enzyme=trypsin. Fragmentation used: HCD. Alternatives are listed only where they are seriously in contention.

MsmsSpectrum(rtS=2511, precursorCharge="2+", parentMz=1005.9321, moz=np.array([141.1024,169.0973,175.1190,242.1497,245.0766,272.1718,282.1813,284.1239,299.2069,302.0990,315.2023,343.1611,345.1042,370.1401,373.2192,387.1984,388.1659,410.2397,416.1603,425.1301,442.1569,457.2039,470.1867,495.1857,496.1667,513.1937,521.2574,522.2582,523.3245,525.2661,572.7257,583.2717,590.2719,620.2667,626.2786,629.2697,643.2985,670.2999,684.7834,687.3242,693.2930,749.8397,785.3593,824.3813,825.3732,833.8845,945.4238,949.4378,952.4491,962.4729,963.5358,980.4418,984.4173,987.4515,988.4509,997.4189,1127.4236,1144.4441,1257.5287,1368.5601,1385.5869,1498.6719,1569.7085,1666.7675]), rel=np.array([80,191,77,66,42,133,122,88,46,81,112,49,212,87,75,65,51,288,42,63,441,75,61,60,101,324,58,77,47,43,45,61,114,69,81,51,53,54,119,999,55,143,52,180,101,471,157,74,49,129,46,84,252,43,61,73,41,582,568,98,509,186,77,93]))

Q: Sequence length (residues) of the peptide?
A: Its length is 17 residues.

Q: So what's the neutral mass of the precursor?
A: A neutral mass of 2009.850 Da follows from (m/z − 1.00728) × 2.

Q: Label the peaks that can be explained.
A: int PA-CO = 141.10, int PA = 169.10, y1 = 175.12, int LQ = 242.15, int ED = 245.08, y2 = 272.17, int PAL = 282.18, int DPA = 284.12, b3 = 345.10, y3 = 373.22, int PALQ = 410.24, int PGC(cam)T = 416.16, b4 = 442.16, b5-H2O = 495.19, b5 = 513.19, int PALQI = 523.32, y9^2 = 572.73, y5 = 590.27, y10-H2O^2 = 620.27, b6 = 626.28, y10^2 = 629.27, y6-NH3 = 670.30, y11-NH3^2 = 684.78, y6 = 687.32, y11^2 = 693.29, y12^2 = 749.84, y13^2 = 785.36, y7 = 824.38, y14-NH3^2 = 825.37, y14^2 = 833.88, y8 = 984.42, p-NH3^2 = 997.42, y9-NH3 = 1127.42, y9 = 1144.44, y10 = 1257.53, y11-NH3 = 1368.56, y11 = 1385.59, y12 = 1498.67, y13 = 1569.71, y14 = 1666.77

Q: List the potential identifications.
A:
  (carb)-GEDPALQIC(cam)C(cam)HPGC(cam)TPR [99%]

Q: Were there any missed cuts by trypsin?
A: None were missed.